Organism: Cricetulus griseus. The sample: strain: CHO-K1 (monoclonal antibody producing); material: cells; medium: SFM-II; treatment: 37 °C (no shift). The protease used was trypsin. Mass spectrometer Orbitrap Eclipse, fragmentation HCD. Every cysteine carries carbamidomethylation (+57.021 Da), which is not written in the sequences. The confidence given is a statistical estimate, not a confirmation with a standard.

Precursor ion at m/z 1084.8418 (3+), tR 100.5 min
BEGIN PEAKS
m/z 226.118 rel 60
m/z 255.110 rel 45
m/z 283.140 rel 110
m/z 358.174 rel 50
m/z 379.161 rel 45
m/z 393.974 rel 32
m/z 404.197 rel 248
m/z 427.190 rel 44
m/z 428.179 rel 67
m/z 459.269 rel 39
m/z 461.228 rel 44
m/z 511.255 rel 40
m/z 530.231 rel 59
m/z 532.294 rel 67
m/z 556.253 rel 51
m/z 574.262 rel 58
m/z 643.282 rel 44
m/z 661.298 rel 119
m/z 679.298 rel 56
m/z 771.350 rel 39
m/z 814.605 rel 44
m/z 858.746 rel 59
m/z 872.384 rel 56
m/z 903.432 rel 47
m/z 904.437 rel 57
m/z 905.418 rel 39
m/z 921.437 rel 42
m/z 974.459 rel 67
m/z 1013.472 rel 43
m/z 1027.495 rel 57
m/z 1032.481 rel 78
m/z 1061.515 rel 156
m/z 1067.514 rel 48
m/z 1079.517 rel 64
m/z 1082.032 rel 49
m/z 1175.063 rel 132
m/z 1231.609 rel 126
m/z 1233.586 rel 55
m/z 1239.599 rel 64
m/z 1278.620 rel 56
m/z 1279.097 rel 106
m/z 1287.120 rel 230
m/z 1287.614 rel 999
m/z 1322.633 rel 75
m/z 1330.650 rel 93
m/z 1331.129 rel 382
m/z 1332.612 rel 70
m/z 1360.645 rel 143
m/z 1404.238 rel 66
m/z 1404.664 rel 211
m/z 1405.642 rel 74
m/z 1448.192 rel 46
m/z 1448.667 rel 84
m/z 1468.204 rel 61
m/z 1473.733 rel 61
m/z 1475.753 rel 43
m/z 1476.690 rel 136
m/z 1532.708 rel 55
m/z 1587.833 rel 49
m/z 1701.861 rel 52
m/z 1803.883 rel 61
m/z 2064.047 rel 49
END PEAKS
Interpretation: unidentified
Precursor neutral mass: 3251.504 Da